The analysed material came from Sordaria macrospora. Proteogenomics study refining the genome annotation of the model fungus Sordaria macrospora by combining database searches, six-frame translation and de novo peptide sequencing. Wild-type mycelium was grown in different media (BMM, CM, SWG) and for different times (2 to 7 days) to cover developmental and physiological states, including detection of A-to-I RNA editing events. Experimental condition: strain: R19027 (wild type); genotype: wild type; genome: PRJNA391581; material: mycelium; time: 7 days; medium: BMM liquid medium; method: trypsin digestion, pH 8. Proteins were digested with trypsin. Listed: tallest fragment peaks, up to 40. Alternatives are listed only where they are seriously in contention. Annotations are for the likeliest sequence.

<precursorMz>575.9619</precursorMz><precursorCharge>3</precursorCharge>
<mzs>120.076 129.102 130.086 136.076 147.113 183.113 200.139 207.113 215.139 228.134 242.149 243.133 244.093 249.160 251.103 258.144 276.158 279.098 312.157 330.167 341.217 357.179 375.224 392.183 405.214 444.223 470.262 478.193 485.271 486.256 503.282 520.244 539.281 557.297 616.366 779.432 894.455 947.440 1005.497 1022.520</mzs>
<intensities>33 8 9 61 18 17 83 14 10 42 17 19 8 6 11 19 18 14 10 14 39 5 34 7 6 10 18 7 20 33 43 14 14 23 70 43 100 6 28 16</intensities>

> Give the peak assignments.
147.11 -> y1, 276.16 -> y2, 375.22 -> y3, 503.28 -> y4, 616.37 -> y5, 779.43 -> y6, 894.46 -> y7, 1022.52 -> y8, 228.13 -> b2, 341.22 -> b3, 470.26 -> b4, 557.30 -> b5, 947.44 -> b8, 129.10 -> y1-H2O, 130.09 -> y1-NH3, 258.14 -> y2-H2O, 485.27 -> y4-H2O, 486.26 -> y4-NH3, 1005.50 -> y8-NH3, 539.28 -> b5-H2O, 200.14 -> a2, 215.14 -> int. LE-CO, 242.15 -> int. IQ, 243.13 -> int. LE, 244.09 -> int. QD, 251.10 -> int. DY-CO, 279.10 -> int. DY, 312.16 -> int. LES-H2O, 330.17 -> int. LES, 357.18 -> int. QVE, 392.18 -> int. DYI, 405.21 -> int. YIQ, 478.19 -> int. SFQD, 520.24 -> int. QDYI, 136.08 -> Imm-Y

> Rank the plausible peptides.
* NLLESFQDYIQVEK - 99%

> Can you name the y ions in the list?
y1, y2, y3, y4, y5, y6, y7 and y8.